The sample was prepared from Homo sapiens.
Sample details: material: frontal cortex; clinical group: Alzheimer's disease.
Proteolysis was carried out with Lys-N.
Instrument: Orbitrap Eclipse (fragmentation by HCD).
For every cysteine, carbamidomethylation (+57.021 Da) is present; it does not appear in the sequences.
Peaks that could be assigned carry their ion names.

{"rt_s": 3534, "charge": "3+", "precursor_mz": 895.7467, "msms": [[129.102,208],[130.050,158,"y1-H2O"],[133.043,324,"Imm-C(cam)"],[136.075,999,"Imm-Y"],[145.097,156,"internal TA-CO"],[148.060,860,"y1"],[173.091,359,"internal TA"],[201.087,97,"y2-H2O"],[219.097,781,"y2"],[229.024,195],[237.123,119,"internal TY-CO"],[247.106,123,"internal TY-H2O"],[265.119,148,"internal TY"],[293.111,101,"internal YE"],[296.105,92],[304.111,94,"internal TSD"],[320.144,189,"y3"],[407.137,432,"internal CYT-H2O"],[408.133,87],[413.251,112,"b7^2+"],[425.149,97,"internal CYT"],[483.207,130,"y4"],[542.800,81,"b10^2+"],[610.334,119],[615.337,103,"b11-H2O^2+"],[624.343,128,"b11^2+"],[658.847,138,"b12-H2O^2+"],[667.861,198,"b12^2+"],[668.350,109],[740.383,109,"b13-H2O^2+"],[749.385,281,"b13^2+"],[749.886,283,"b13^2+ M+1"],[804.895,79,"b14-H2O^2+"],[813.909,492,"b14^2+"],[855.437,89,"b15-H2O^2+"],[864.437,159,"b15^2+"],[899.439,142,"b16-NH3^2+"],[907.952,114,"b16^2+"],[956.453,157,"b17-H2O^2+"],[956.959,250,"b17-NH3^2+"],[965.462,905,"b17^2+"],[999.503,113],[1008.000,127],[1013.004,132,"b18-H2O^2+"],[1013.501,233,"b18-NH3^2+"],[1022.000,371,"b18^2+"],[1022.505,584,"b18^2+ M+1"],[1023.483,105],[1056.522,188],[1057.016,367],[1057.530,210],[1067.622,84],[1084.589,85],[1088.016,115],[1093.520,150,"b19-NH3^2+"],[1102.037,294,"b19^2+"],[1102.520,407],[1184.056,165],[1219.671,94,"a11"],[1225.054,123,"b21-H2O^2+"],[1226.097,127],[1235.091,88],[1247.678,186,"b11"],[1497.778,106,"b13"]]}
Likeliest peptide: KITRTPQASTYSYETSDLCYTAE (99%)
Intensity explained: 79%; Protein: Microtubule-associated protein 1B (MAP1B, P46821); Protein positions: 2047-2069; Observed mass: 2684.218 Da; Order not shown by the fragments: K1-Q7, A8-T10